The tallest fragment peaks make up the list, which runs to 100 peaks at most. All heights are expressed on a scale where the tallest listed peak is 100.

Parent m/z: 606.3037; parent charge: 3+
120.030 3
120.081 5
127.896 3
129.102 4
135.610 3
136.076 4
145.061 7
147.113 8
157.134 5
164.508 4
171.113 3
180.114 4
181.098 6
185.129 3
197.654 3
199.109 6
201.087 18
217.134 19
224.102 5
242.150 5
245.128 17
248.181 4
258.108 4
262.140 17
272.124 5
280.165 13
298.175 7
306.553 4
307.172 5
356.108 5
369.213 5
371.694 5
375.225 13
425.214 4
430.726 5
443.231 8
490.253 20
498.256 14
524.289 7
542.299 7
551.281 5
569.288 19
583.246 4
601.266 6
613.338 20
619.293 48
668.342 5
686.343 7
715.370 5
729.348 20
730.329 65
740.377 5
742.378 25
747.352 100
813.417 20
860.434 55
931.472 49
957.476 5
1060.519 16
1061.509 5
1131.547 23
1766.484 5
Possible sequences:
#1 GSPFPTVAEAIQEDLDK, probability 99%
Molecular formula: C80H125N19O29
Share of listed intensity explained: 80%
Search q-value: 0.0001
Order not shown by the fragments: G1-S2, P3-V7
Fragment assignments:
120.081: immonium F
129.102: y1-H2O
145.061: b2
147.113: y1
157.134: internal AI-CO
171.113: internal VA
181.098: internal PT-H2O
185.129: internal AI
199.109: internal PT
201.087: internal AE
217.134: internal PF-CO
224.102: b3-H2O
242.150: internal IQ
245.128: internal PF
258.108: internal QE
262.140: y2
272.124: internal AEA
280.165: internal PTV-H2O
298.175: internal PTV
369.213: internal PTVA
375.225: y3
430.726: y7++
443.231: internal PFPT
490.253: y4
498.256: internal PTVAE
542.299: internal PFPTV
613.338: internal PFPTVA
619.293: y5
668.342: b7-H2O
686.343: b7
729.348: y6-H2O
730.329: y6-NH3
747.352: y6
860.434: y7
931.472: y8
957.476: b10
1060.519: y9
1131.547: y10

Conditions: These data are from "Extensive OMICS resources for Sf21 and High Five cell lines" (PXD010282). The study's record names Spodoptera frugiperda and Trichoplusia ni. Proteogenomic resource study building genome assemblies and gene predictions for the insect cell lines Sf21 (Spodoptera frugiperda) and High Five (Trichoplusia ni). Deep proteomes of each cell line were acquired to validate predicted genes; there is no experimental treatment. Sample details: strain: High Five; material: cells; extract: tryptic peptides, high pH reversed-phase prefractionated; method: MaxQuant Andromeda peak list, HCD FTMS. The protease here was trypsin. The peak lists were processed by MaxQuant, which moves fragments of known charge to their 1+ m/z.